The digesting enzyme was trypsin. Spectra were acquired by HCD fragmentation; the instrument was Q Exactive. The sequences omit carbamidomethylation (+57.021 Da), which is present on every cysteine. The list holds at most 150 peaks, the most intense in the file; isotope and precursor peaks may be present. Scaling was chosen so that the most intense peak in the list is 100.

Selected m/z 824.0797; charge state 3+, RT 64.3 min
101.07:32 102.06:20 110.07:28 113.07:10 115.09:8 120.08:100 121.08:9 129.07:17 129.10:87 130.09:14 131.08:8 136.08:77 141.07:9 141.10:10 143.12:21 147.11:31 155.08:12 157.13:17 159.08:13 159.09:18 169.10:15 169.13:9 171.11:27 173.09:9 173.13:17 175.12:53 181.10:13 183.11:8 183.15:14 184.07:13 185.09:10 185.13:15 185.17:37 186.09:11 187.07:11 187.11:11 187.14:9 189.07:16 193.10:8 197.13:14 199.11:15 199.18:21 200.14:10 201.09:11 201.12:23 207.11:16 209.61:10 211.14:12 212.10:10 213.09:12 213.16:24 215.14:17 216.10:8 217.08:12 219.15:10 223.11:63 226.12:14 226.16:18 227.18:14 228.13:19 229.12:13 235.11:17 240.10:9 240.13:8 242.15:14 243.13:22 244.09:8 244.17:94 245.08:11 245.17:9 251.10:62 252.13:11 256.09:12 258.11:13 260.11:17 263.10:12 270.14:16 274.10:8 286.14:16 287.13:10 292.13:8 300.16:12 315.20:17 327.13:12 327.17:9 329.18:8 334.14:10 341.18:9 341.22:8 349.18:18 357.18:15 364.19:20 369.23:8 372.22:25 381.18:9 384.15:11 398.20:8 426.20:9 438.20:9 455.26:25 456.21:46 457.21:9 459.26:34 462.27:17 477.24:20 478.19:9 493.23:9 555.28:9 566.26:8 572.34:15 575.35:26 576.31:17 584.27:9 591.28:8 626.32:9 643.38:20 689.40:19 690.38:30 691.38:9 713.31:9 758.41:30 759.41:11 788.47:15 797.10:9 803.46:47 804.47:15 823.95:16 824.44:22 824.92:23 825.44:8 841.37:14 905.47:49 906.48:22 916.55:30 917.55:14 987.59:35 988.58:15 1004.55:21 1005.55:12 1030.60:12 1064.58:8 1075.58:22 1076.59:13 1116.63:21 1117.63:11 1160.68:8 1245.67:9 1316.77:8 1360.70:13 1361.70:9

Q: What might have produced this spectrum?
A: SYIEGYQPTAADVAVFDALSGAPK (99%)

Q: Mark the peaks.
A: {"101.07": "immonium Q", "102.06": "immonium E", "120.08": "immonium F", "121.08": "immonium F isotope", "129.10": "y1-H2O", "130.09": "y1-NH3", "136.08": "immonium Y", "147.11": "y1", "216.10": "internal-SGA", "223.11": "a2", "226.12": "internal-GAP", "226.16": "y2-H2O", "244.17": "y2", "245.17": "y2 isotope", "251.10": "b2", "252.13": "internal-PTA-H2O", "258.11": "internal-AAD", "270.14": "internal-PTA", "286.14": "internal-ADV", "300.16": "internal-IEG", "315.20": "y3", "327.17": "internal-QPT", "329.18": "internal-ALSG", "334.14": "internal-FDA", "341.18": "internal-PTAA", "357.18": "internal-AADV", "364.19": "b3", "372.22": "y4", "398.20": "internal-QPTA", "456.21": "internal-PTAAD", "457.21": "internal-PTAAD isotope", "459.26": "y5", "478.19": "internal-EGYQ", "493.23": "b4", "555.28": "internal-PTAADV", "572.34": "y6", "643.38": "y7", "713.31": "b6", "758.41": "y8", "759.41": "y8 isotope", "841.37": "b7", "905.47": "y9", "906.48": "y9 isotope", "1004.55": "y10", "1005.55": "y10 isotope", "1075.58": "y11", "1076.59": "y11 isotope"}

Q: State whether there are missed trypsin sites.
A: Count: 0.

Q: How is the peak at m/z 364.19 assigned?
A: m/z 364.19 is b3: the first 3 residues (SYI), charge 1+.